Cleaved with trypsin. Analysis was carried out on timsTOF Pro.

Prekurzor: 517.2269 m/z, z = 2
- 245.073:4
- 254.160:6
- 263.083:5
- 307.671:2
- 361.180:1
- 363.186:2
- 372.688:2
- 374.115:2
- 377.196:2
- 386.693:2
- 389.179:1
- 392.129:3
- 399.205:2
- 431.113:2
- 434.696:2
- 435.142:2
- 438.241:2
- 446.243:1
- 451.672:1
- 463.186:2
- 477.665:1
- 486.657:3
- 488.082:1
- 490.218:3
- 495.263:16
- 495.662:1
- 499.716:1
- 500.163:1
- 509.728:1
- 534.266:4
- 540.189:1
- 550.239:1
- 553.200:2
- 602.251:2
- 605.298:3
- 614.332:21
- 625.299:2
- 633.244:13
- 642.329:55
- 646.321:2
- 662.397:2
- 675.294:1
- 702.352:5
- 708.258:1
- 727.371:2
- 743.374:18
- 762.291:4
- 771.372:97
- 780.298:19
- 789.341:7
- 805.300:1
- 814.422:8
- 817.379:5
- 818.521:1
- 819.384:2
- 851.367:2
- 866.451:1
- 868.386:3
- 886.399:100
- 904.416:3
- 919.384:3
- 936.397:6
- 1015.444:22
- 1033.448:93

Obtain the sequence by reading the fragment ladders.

The 2+ precursor ion, m/z 517.2269, has neutral mass 1032.439 Da.

Here is the y series, read from the C-terminus and starting from water plus a proton (19.018):
y2 263.083: +244.065 = a mass that would fit D + E
y3 392.129: +129.046 = E
y ion 780.298: +388.169 = an unassigned stretch
y ion 936.397: +156.099 = R
The gap from the last y ion to the whole peptide (MH+) is 97.05, which corresponds to P

b ions read from the N-terminal end; the starting point is a proton (1.007):
b2 254.160: +253.153 = a mass that would fit P + R
b4 438.241: +184.081 = a mass that would fit P + S
b5 495.263: +57.022 = G
b6 642.329: +147.066 = F
b7 771.372: +129.043 = E
b8 886.399: +115.027 = D
MH+ - H2O - last b ion: 129.04 = E

These steps get as far as PR<gap 184.081>GFEDE, leaving the gaps open.

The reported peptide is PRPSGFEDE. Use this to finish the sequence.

184.081: PS, 184.085 by calculation
The whole peptide comes to 1032.451 Da, against 1032.439 measured.

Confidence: 99%
What each peak is: {"245.073": "y(2)-18", "254.160": "b(2)", "263.083": "y(2)", "374.115": "y(3)-18", "389.179": "internal PSGF", "392.129": "y(3)", "434.696": "b(8)-18(2+)", "438.241": "b(4)", "495.263": "b(5)", "614.332": "a(6)", "625.299": "b(6)-17", "633.244": "internal PSGFED", "642.329": "b(6)", "743.374": "a(7)", "762.291": "y(7)-18", "771.372": "b(7)", "780.298": "y(7)", "868.386": "b(8)-18", "886.399": "b(8)", "936.397": "y(8)", "1033.448": "parent"}